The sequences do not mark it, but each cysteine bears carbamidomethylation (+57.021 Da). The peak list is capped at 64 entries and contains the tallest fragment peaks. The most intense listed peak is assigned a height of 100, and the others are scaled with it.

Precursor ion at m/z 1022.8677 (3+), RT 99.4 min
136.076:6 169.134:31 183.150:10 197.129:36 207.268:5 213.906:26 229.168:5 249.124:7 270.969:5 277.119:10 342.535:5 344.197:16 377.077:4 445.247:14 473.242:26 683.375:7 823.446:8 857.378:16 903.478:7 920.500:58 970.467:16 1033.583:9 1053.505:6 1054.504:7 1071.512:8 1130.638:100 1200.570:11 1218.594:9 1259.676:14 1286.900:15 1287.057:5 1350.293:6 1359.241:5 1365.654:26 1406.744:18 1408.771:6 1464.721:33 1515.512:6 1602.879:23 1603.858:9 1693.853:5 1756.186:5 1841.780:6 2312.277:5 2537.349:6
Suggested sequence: YAQDEHLITFFVPVFEPLPPQYFIR
ID confidence: almost certain
Other possibilities: none found
Modifications: none; Chemical formula: C151H212N32O37; Mass error: +4.0 ppm; Share of listed intensity explained: 77%; From protein: U5 small nuclear ribonucleoprotein 200 kDa helicase (SNRNP200, O75643); Residues: 1245-1269; Precursor neutral mass: 3065.581 Da; Residues the ladder does not order: Y1-L7, P13-V14, P20-R25
Peak assignments: 1130.638: y9 | 920.500: y7 | 197.129: VP internal | 1464.721: b12 | 169.134: VP-28 internal | 1365.654: b11 | 473.242: PVFE internal | 1602.879: y13 | 1406.744: y11 | 857.378: b7 | 344.197: FVP internal | 970.467: b8 | 1259.676: y10 | 1200.570: b10-18 | 277.119: FE internal | 1033.583: y8 | 1218.594: b10 | 823.446: y6 | 1071.512: b9 | 249.124: TF internal | 903.478: y7-17 | 1054.504: b9-18 isotope | 683.375: PVFEPL internal | 136.076: imm(Y) | 1053.505: b9-18

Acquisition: The specimen is from Homo sapiens. Conditions of this sample: treatment: no cross-linker; extract: anti-CCT antibody immunoprecipitation. The proteins underwent trypsin digestion. Fragment spectra were generated by HCD and measured on Q Exactive HF.